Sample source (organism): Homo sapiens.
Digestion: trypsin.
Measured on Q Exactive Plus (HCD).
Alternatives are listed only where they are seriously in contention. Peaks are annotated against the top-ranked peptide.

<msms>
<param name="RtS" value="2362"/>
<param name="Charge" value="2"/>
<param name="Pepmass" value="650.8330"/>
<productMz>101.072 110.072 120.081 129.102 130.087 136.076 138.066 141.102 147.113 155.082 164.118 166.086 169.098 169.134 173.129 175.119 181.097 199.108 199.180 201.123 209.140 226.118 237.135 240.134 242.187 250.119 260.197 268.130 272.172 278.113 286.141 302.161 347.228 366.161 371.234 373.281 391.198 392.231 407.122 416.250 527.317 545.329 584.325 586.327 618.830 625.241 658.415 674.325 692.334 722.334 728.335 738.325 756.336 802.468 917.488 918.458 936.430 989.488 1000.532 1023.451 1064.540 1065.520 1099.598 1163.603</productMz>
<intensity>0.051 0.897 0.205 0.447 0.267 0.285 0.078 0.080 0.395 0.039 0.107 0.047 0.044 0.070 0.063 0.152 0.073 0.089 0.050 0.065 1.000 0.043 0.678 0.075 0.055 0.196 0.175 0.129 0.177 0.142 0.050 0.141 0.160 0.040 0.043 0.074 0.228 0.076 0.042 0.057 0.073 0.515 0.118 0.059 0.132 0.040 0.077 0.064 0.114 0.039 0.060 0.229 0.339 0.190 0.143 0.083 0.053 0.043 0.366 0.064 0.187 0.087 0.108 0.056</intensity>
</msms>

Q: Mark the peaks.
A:
- y1+, 147.113
- y2+, 260.197
- y3+, 347.228
- y5+, 545.329
- y6+, 658.415
- y8+, 802.468
- y9+, 917.488
- y10+, 1064.540
- y11+, 1163.603
- b2+, 237.135
- b7+, 756.336
- y1-H2O+, 129.102
- y1-NH3+, 130.087
- y2-H2O+, 242.187
- y5-H2O+, 527.317
- y10-CH4SO+, 1000.532
- y11-CH4SO+, 1099.598
- b3-H2O+, 366.161
- b6-H2O+, 625.241
- b7-CH4SO+, 692.334
- b7-H2O+, 738.325
- b9-H2O+, 936.430
- b10-H2O+, 1023.451
- a2+, 209.140
- a7+, 728.335
- parent-CH4SO++, 618.830
- int(SL-CO), 173.129
- int(PT-H2O), 181.097
- int(PT), 199.108
- int(SL), 201.123
- int(PTS-H2O), 268.130
- int(PTS), 286.141
- int(M[Oxidation]DGS), 407.122
- imm. H, 110.072

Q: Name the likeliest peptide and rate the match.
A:
* HVM[Oxidation]DGSLPTSLK (prob. 99%)